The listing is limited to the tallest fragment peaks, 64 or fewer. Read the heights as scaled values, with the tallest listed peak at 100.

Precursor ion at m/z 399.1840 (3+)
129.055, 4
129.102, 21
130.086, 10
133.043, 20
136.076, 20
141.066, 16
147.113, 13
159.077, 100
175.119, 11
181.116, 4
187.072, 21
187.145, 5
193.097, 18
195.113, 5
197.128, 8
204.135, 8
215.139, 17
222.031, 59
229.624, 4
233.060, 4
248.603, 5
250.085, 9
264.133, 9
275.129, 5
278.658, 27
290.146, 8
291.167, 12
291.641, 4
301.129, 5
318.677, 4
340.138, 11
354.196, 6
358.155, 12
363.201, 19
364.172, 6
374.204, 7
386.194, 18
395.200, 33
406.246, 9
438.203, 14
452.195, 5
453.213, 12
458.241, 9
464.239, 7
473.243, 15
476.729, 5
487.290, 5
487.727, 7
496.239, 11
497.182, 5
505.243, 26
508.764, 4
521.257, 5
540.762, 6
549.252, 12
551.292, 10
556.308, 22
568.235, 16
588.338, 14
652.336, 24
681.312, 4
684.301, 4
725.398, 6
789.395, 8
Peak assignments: 147.113 (y1), 204.135 (y2), 291.167 (y3), 438.203 (y4), 551.292 (y5), 652.336 (y6), 789.395 (y7), 395.200 (y7 2+), 476.729 (y8 2+), 505.243 (y9 2+), 540.762 (y10 2+), 187.072 (b2), 129.102 (y1-H2O), 130.086 (y1-NH3), 374.204 (y4-CH4SO), 487.290 (y5-CH4SO), 588.338 (y6-CH4SO), 725.398 (y7-CH4SO), 363.201 (y7-CH4SO 2+), 386.194 (y7-H2O 2+), 473.243 (y9-CH4SO 2+), 496.239 (y9-H2O 2+), 508.764 (y10-CH4SO 2+), 159.077 (a2), 187.145 (int. TL-CO), 197.128 (int. TL-H2O), 215.139 (int. TL), 301.129 (int. YH), 358.155 (int. GYH), 136.076 (imm(Y))
Interpretation: DAGYHTLM[Oxidation]SGK
Chance of being right: 99%
Other possibilities: none
Modifications: oxidation on M8; Chemical formula: C50H78N14O18S; Calculated mass: 1194.5339 Da; Precursor error: -3.1 ppm; Explained intensity: 57%; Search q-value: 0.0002; Taxon: Aspergillus oryzae; Measured neutral mass: 1194.530 Da; Order not fixed by the main ion series: none

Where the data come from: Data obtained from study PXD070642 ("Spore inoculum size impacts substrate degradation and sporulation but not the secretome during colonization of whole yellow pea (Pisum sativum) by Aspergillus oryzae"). Species in the dataset: Lathyrus oleraceus and Aspergillus oryzae RIB40. Sample details: material: aqueous extract of colonized pea; time: 7 days; medium: whole yellow pea (solid-state fermentation). The proteins underwent trypsin digestion. Instrument: Orbitrap Exploris 480.